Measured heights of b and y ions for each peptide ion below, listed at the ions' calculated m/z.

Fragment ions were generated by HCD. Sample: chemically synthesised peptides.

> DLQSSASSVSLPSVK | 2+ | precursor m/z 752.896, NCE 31
147.1128  5 = y1
229.1183  27 = b2
246.1812  5 = y2
333.2133  6 = y3
357.1768  19 = b3
430.2660  100 = y4
444.2089  6 = b4
531.2409  2 = b5
543.3501  11 = y5
602.2780  4 = b6
630.3821  24 = y6
689.3101  2 = b7
729.4505  10 = y7
816.4825  17 = y8
903.5146  33 = y9
974.5517  23 = y10
1061.5837  20 = y11
1148.6157  39 = y12
1259.6113  3 = b13
1276.6743  2 = y13

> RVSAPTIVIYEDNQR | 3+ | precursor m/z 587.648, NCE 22
175.1190  2 = y1
256.1530  1 = b5²⁺
303.1775  2 = y2
306.6768  1 = b6²⁺
331.1486  1 = y5²⁺
363.2189  24 = b7²⁺
412.6803  19 = y6²⁺
412.7531  74 = b8²⁺
414.2459  2 = b4
417.2205  6 = y3
469.2223  21 = y7²⁺
469.2951  30 = b9²⁺
518.7565  8 = y8²⁺
532.2474  22 = y4
550.8268  7 = b10²⁺
575.2986  1 = y9²⁺
612.3464  19 = b6
615.3481  1 = b11²⁺
661.2900  48 = y5
674.3488  1 = y11²⁺
725.4304  72 = b7
793.9123  1 = b14²⁺
824.3533  100 = y6
824.4988  64 = b8
937.4374  40 = y7
937.5829  14 = b9
1036.5059  11 = y8
1100.6462  1 = b10

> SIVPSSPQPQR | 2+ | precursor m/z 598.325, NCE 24
175.1190  1 = y1
201.1234  34 = b2
300.1918  19 = b3
313.1745  1 = y5²⁺
356.6905  1 = y6²⁺
397.2445  1 = b4
400.2303  3 = y3
448.7329  100 = y8²⁺
484.2766  1 = b5
498.2671  29 = y9²⁺
528.2889  1 = y4
571.3086  1 = b6
625.3416  8 = y5
712.3737  3 = y6
796.4199  1 = b8
799.4057  3 = y7
896.4584  63 = y8
995.5269  4 = y9

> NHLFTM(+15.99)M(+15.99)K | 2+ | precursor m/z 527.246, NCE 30
147.1128  21 = y1
252.1091  100 = b2
294.1482  13 = y2
365.1932  35 = b3
470.2250  17 = y7²⁺
542.2313  10 = y4
689.2997  25 = y5
802.3838  35 = y6

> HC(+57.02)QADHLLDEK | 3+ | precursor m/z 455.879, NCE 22
147.1128  3 = y1
249.0999  1 = b4²⁺
276.1554  28 = y2
298.0968  2 = b2
306.6134  1 = b5²⁺
375.1428  13 = b6²⁺
377.7083  4 = y6²⁺
391.1823  1 = y3
426.1554  1 = b3
431.6849  10 = b7²⁺
435.2218  1 = y7²⁺
470.7404  1 = y8²⁺
488.2269  4 = b8²⁺
497.1925  1 = b4
504.2664  4 = y4
534.7697  1 = y9²⁺
545.7404  100 = b9²⁺
610.2617  8 = b10²⁺
612.2195  4 = b5
614.7850  7 = y10²⁺
617.3505  5 = y5
749.2784  2 = b6
754.4094  1 = y6
862.3624  1 = b7
869.4363  1 = y7
940.4734  1 = y8

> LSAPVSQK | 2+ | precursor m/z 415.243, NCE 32
147.1128  11 = y1
201.1234  25 = b2
272.1605  1 = b3
275.1714  10 = y2
279.6659  43 = y5²⁺
315.1845  5 = y6²⁺
362.2034  53 = y3
461.2718  15 = y4
555.3137  1 = b6
558.3246  100 = y5
629.3617  47 = y6
683.3723  1 = b7
716.3937  63 = y7

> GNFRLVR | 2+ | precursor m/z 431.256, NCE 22
172.0717  16 = b2
175.1190  100 = y1
274.1874  14 = y2
345.7241  12 = y5²⁺
387.2714  27 = y3
475.2412  10 = b4
588.3253  10 = b5
687.3937  93 = b6